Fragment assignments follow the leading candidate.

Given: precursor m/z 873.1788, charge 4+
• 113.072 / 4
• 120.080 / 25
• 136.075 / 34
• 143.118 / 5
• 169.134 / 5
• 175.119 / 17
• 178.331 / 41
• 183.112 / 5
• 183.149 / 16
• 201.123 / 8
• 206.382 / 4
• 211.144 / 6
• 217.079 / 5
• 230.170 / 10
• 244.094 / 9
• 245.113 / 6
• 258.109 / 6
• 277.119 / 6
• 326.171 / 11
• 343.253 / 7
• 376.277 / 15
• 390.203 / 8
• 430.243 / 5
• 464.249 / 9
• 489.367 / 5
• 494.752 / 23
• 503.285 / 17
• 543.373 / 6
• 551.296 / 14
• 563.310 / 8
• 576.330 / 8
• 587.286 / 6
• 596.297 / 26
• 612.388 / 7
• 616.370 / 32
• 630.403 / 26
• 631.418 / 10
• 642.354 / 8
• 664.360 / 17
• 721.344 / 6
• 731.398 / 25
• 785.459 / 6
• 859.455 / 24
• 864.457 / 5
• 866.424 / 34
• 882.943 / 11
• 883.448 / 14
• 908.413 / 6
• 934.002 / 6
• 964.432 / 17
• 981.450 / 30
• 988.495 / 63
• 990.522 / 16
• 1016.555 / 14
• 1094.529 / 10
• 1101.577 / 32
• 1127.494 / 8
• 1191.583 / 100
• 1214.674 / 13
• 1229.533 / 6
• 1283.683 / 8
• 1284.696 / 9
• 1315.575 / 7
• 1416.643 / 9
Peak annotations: {"1191.58": "y11", "988.50": "b6", "136.08": "Imm-Y", "866.42": "y8", "1101.58": "b7", "616.37": "b3", "981.45": "y9", "596.30": "y11(2+)", "120.08": "Imm-F", "731.40": "b4", "859.46": "b5", "964.43": "y9-17", "503.29": "b2", "664.36": "y6", "175.12": "y1", "183.15": "int. IP-28", "1214.67": "b8", "326.17": "int. PLD", "1094.53": "y10", "230.17": "tag ion", "464.25": "y4", "244.09": "int. DQ", "1284.70": "b9-18 13C", "1283.68": "b9-18", "390.20": "b1", "201.12": "int. LS", "563.31": "y5", "211.14": "int. IP", "277.12": "int. FE", "587.29": "y11-18(2+)", "258.11": "int. QE", "183.11": "int. LS-18"}
Best hit: (tmt)-C(cam)LIDQELLSMANFEEYIPLDSDTVSTTR
Certainty: confident, 99%
Lower-ranked matches: none
Mods: a TMT 6/10/11-plex tag on the N-terminus and carbamidomethylation on C1 | Chemical formula: C148[13C]4H242N35[15N]O53S2 | Bond coverage: 16 of 27 | Protein match: DNA mismatch repair protein Msh6 (MSH6, P52701) | Residues: 694-721 | Species: Homo sapiens | Precursor neutral mass: 3488.686 Da

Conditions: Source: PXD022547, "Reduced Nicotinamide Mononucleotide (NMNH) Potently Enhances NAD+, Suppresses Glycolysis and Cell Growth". The biological material was derived from Homo sapiens. The sample: material: cultured cells. The peptides result from digestion with trypsin. Which instrument and fragmentation? Orbitrap Fusion Lumos and HCD.